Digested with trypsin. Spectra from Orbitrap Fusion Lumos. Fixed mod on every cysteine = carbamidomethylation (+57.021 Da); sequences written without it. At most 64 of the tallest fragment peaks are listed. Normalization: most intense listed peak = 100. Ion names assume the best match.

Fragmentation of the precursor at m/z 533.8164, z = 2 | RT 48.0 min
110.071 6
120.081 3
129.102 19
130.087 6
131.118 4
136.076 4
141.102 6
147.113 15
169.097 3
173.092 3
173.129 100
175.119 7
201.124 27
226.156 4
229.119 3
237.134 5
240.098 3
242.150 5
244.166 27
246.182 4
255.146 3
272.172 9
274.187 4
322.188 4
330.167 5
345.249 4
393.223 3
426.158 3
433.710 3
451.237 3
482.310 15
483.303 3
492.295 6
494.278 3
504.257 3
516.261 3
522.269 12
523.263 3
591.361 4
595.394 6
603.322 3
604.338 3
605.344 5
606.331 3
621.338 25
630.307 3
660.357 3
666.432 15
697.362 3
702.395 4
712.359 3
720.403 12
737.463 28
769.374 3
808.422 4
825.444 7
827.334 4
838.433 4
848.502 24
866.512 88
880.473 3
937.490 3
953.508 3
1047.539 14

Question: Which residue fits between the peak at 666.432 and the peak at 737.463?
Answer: Subtraction gives 71.031, which matches the residue mass of alanine (A) (71.037).

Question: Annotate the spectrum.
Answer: y1 147.113, y2 246.182, y3 345.249, y4 482.310, y5 595.394, y6 666.432, y7 737.463, y8 866.512, b2 201.124, b3 330.167, y1-18 129.102, y1-17 130.087, y8-18 848.502, a2 173.129, internal VE 229.119, internal HV 237.134, internal AIH 322.188, internal AAIH 393.223, imm. H 110.071

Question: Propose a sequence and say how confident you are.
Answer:
1) TVEAAIHVVK, 99%

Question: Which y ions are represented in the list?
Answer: y1, y2, y3, y4, y5, y6, y7 and y8.

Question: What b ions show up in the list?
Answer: b2 and b3.